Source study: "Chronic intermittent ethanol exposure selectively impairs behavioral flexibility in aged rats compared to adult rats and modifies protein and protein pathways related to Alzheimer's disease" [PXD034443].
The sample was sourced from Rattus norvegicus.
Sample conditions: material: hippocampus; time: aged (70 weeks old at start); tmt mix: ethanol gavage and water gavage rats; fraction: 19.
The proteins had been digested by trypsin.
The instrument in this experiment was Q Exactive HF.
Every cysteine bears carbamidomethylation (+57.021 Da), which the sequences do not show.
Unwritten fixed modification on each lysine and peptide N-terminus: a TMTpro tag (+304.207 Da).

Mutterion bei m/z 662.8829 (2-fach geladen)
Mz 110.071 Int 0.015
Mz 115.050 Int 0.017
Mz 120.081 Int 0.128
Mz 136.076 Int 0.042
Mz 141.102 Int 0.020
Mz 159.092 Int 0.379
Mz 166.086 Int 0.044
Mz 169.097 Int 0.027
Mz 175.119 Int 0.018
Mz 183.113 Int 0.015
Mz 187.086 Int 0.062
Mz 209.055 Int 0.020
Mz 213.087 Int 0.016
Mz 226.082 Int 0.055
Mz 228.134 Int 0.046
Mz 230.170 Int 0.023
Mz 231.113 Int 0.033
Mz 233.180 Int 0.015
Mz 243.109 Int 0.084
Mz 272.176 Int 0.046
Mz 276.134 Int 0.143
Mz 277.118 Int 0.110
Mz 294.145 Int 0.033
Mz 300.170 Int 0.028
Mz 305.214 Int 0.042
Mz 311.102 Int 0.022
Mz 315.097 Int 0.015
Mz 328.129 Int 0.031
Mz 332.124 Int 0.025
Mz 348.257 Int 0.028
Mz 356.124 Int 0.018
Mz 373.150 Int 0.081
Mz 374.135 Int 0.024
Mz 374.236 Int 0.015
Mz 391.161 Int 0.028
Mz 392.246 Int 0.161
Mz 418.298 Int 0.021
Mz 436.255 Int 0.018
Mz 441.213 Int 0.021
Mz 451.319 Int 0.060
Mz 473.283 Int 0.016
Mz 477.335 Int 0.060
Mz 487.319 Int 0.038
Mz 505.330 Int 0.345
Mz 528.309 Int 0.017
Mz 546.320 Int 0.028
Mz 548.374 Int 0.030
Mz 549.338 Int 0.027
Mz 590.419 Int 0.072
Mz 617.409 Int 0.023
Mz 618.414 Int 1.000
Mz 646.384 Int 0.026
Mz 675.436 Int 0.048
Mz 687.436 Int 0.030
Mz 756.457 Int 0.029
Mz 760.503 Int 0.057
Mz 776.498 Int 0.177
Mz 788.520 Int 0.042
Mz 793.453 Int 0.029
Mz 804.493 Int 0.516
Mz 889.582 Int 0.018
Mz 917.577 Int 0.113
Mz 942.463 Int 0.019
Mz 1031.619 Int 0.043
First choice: SILWLNQF
ID confidence: 99%
Modifications: only the fixed ones; Formula: C58[13C]7H98N12[15N]2O15; Calculated monoisotopic mass: 1323.7512 Da; Precursor mass error: +0.1 ppm; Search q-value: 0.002; Protein match: Similar to CG31653-PA, isoform CRA_a (Bltp3b, A6IFS5); Position in protein: 537-544; Protein's organism: Rattus norvegicus; Measured neutral mass: 1323.751 Da; Peptide ends: one end was not made by the enzyme; Order taken from the database: none
Ions assigned: 166.086 -> y1; 294.145 -> y2; 392.246 -> b1; 505.330 -> b2; 618.414 -> b3; 804.493 -> b4; 917.577 -> b5; 1031.619 -> b6; 276.134 -> y2-18; 277.118 -> y2-17; 391.161 -> y3-17; 487.319 -> b2-18; 477.335 -> a2; 590.419 -> a3; 776.498 -> a4; 889.582 -> a5; 228.134 -> int. LN; 243.109 -> int. NQ; 272.176 -> int. LW-28; 300.170 -> int. LW; 120.081 -> imm. F; 159.092 -> imm. W; 305.214 -> intact tag